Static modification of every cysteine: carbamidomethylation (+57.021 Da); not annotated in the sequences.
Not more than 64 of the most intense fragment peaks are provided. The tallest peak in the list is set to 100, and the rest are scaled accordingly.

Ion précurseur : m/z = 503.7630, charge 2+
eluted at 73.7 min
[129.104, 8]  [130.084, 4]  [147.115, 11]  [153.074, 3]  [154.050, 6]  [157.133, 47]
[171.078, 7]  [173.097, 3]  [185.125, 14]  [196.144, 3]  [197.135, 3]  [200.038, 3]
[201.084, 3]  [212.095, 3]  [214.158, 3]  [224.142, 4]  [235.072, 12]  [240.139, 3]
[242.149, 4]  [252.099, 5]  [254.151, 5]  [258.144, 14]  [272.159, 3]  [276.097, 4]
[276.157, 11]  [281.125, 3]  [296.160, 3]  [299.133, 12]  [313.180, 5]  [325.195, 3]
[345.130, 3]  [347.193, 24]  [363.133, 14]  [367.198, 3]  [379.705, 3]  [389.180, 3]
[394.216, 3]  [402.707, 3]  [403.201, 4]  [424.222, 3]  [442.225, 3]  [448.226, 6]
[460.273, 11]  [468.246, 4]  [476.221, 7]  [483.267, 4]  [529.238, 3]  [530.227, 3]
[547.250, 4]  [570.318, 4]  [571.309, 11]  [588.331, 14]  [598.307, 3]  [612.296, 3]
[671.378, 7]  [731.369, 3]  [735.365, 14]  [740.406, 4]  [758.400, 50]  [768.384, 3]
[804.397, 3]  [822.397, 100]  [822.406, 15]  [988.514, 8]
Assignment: ALSM[Oxidation]QLAEK, 0.99
Modifications: oxidation on M4
Chemical formula: C42H75N11O15S
Calculated mass: 1005.5165 Da
Error: -5.0 ppm
Intensity explained: 57%
Stretches of unproven order: none
Annotated peaks: 758.40 = y7-CH4SO+, 157.13 = a2+, 347.19 = y3+, 822.41 = y7+, 735.37 = y6+, 185.13 = b2+, 258.14 = y2-H2O+, 363.13 = internal SM[Oxidation]Q, 588.33 = y5+, 235.07 = internal SM[Oxidation], 276.16 = y2+, 571.31 = y5-NH3+, 460.27 = y4+, 147.12 = y1+, 254.15 = b3-H2O+, 547.25 = b5+, 130.08 = y1-NH3+, 570.32 = y5-H2O+, 468.25 = y8++, 276.10 = internal M[Oxidation]Q, 242.15 = internal QL, 389.18 = internal M[Oxidation]QL, 731.37 = b7+, 272.16 = b3+, 804.40 = y7-H2O+, 442.23 = internal QLAE, 529.24 = b5-H2O+, 201.08 = internal AE, 530.23 = b5-NH3+

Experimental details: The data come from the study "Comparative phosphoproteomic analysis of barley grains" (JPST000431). Recorded for this sample: organism: Hordeum vulgare; material: seed embryo; extract: phosphopeptide enrichment (HAMMOC). Enzymatic digestion was performed using trypsin. Instrument of acquisition: TripleTOF 5600.